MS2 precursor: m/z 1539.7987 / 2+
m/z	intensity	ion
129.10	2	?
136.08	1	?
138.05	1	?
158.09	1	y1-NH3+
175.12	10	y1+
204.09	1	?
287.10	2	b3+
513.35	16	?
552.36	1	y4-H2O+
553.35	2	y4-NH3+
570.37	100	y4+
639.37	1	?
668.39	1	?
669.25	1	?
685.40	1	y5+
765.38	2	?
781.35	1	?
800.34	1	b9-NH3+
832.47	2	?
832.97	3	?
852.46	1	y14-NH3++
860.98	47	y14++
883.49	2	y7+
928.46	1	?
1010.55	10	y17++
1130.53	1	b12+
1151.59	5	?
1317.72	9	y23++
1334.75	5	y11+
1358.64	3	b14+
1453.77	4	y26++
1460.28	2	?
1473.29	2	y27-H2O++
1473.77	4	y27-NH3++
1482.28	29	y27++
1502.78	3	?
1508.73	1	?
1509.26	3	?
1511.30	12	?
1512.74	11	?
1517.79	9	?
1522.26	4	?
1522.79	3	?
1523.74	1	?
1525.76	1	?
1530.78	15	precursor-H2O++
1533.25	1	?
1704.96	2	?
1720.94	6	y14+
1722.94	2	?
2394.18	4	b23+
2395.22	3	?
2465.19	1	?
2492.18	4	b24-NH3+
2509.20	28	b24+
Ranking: {"DGNASGTTLLEALDC(+57.02)ILPPTRPTDK(+57.02)PLR": 0.35}
Neutral mass: 3077.583 Da

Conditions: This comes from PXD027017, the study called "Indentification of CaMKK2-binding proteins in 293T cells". The sample originates from Homo sapiens. Sample details: strain: HEK293T; material: cells; genotype: Flag empty vector; treatment: pull-down control (Flag empty vector); extract: anti-Flag immunoprecipitate. The proteins underwent trypsin digestion. Data were collected with HCD fragmentation on Q Exactive.